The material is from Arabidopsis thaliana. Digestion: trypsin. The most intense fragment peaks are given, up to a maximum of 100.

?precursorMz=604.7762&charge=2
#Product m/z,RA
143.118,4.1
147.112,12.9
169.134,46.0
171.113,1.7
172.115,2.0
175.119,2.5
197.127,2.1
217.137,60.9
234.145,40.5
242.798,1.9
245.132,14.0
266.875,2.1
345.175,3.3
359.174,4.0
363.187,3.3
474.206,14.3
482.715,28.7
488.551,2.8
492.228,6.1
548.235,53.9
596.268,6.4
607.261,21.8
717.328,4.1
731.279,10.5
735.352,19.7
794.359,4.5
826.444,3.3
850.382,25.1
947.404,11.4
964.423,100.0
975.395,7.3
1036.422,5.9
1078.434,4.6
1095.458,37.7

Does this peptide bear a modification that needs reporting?
Modifications to report: none.

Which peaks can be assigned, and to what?
147.112,y1
217.137,a2
234.145,y2
245.132,b2
345.175,y3-H2O
359.174,b3
363.187,y3
474.206,b4
482.715,y8++
492.228,y4
548.235,y9++
596.268,precursor-NH3++
607.261,y5
717.328,b6
735.352,y6
850.382,y7
947.404,y8-NH3
964.423,y8
1078.434,y9-NH3
1095.458,y9

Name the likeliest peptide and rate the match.
IMNDKDEESK
Est. probability: 99%

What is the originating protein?
Elongation factor Tu, chloroplastic (TUFA, P17745), residues 422 to 431 (other genes whose proteins hold it: 2).

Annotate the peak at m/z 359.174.
The peak at m/z 359.174 comes from b3, that is, the first 3 residues (IMN), charge 1+.

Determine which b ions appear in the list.
b2, b3, b4 and b6.